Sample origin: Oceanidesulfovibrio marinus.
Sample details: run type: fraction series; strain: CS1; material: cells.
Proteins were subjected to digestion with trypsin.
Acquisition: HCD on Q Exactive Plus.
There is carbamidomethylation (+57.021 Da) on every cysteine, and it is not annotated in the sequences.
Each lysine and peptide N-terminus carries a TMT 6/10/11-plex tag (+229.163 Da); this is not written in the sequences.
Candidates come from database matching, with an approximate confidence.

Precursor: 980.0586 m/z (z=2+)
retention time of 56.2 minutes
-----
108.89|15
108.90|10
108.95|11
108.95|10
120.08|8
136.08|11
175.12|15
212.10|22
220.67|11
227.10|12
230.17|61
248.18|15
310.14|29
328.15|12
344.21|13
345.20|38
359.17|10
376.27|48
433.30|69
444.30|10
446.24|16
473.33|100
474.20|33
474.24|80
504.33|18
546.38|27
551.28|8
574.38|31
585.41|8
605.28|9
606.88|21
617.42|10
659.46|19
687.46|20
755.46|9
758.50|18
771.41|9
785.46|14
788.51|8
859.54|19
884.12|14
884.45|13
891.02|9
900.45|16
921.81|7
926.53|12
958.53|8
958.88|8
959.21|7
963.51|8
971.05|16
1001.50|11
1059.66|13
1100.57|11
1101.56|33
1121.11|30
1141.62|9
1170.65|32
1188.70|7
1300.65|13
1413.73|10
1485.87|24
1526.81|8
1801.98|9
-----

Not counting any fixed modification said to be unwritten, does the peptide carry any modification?
Modifications to report: none.

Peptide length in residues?
The peptide is 14 residues long.

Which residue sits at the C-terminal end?
Lysine, i.e. K.

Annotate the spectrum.
376.27 (y_1 +K) | 433.30 (y_2 +G) | 546.38 (y_3 +I) | 659.46 (y_4 +I) | 788.51 (y_5 +E) | 859.54 (y_6 +A) | 1059.66 (y_8 +TV) | 1188.70 (y_9 +E) | 1485.87 (y_12 +PSL) | 345.20 (b_1 +D) | 474.24 (b_2 +E) | 771.41 (b_5 +PSL) | 900.45 (b_6 +E) | 1001.50 (b_7 +T) | 1100.57 (b_8 +V) | 1300.65 (b_10 +AE) | 1413.73 (b_11 +I) | 1526.81 (b_12 +I) | 446.24 (a_2) | 971.05 (parent-18^2) | 230.17 (intact tag)

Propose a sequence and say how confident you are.
DEPSLETVAEIIGK
Probability correct: 99%
Likely interfering peptide: TIPDASDATPETLAALNTPEDIALLR, 3+, precursor 979.86. Ions: 175.12 (y_1) | 444.30 (b_2) | 585.41 (y_5) | 926.53 (y_8) | 1101.56 (b_9) | 1141.62 (y_10)